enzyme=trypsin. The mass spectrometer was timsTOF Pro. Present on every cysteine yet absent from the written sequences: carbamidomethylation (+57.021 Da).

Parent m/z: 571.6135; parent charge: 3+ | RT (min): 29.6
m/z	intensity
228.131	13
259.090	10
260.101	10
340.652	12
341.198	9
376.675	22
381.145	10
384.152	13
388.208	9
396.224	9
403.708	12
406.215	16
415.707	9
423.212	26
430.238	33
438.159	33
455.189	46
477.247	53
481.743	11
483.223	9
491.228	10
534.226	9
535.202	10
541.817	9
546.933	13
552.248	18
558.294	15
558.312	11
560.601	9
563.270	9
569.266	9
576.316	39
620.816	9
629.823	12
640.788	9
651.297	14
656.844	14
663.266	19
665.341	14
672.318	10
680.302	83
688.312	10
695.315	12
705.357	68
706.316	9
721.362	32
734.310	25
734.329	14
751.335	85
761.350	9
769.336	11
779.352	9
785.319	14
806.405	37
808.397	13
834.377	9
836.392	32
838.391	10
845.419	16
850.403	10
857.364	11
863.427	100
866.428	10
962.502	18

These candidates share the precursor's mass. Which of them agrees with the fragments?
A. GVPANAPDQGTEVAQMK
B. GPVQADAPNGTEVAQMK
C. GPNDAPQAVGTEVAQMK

Option C, GPNDAPQAVGTEVAQMK.

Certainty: 0.99
Peak labels: 384.152 b4 | 396.224 internal PQAV | 403.708 y7++ | 406.215 y3 | 423.212 y8-H2O++ | 438.159 b5-NH3 | 455.189 b5 | 477.247 y4 | 481.743 y9++ | 534.226 b6-H2O | 552.248 b6 | 576.316 y5 | 620.816 y12-H2O++ | 629.823 y12++ | 656.844 y13-NH3++ | 663.266 b7-NH3 | 665.341 y13++ | 680.302 b7 | 705.357 y6 | 734.310 b8-NH3 | 751.335 b8 | 806.405 y7 | 845.419 y8-H2O | 850.403 b9 | 863.427 y8 | 962.502 y9
Likely interfering peptide: DVTTYAAGVDYQASPR (3+), giving 430.238 y4 | 558.294 y5 | 651.297 b6 | 721.362 y6 | 779.352 b8 | 836.392 y7